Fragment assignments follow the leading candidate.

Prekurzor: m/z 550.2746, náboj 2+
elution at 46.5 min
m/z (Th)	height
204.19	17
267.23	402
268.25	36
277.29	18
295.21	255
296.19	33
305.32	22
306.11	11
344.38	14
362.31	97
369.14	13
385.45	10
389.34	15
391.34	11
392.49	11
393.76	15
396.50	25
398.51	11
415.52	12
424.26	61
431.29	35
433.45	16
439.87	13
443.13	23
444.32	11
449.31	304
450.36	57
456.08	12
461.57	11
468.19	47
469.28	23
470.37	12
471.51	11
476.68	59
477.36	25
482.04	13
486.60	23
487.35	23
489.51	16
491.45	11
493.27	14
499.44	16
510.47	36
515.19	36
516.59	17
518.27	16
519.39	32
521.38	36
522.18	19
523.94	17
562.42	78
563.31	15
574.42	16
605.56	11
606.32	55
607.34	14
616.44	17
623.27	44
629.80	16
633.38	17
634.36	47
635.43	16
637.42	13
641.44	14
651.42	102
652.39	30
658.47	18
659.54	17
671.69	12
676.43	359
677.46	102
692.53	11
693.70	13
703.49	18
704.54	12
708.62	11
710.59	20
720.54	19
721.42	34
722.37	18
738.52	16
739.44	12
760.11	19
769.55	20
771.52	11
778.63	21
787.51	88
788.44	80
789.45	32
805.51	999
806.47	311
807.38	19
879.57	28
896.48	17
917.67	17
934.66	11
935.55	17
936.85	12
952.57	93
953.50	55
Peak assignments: 305.32 [y3], 362.31 [y4], 449.31 [y5], 562.42 [y6], 676.43 [y7], 805.51 [y8], 952.57 [y9], 295.21 [b2], 424.26 [b3], 651.42 [b5], 953.50 [b9], 431.29 [y5-H2O], 787.51 [y8-H2O], 521.38 [b4-NH3], 634.36 [b5-NH3], 721.42 [b6-NH3], 879.57 [b8-NH3], 267.23 [a2], 450.36 [y5 isotope], 563.31 [y6 isotope], 635.43 [b5-NH3 isotope], 652.39 [b5 isotope], 677.46 [y7 isotope], 722.37 [b6-NH3 isotope], 806.47 [y8 isotope]
Candidates:
1. FFENLSGTGK (prob. 99%)
Mods: none
Theoretical neutral mass: 1098.5346 Da
Intensity explained: 71%
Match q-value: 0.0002

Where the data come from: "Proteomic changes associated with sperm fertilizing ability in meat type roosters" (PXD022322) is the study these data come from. Sample origin: Gallus gallus. Digestion enzyme: trypsin. The instrument in this experiment was LTQ Orbitrap Velos. Fragment masses are of low resolution, good to about 0.5 m/z.